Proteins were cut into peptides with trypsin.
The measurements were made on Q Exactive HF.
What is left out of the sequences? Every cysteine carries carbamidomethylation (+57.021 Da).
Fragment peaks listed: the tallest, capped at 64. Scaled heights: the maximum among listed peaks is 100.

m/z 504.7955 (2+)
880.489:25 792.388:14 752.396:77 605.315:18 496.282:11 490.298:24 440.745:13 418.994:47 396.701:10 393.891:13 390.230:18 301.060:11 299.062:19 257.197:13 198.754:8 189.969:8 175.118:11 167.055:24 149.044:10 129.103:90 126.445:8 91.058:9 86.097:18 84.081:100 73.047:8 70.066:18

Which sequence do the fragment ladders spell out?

From precursor m/z 504.7955 and charge 2+, the neutral mass comes to 1007.576 Da.

y ions: C-terminus first, starting mass water plus a proton (19.018):
y1 175.118: +156.100 = R
y? 490.298: +315.180 = unidentified residues
y? 605.315: +115.017 = D
y? 752.396: +147.081 = F
y? 880.489: +128.093 = K
From the last y ion up to MH+: 128.09 = K

The steps fix KKFD[gap 315.180]R, where a mass stands for residues that they leave open.

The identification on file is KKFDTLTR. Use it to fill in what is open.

- TLT: calculated 315.179, observed 315.180
Peptide mass: 1007.576 Da (calculated).

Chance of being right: 99%
Ions assigned:
ion	m/z
y1	175.118
y4	490.298
y5	605.315
y6	752.396
y7	880.489
y7++	440.745
b2	257.197
precursor-NH3++	496.282
K-NH3 immonium	84.081
L/I immonium	86.097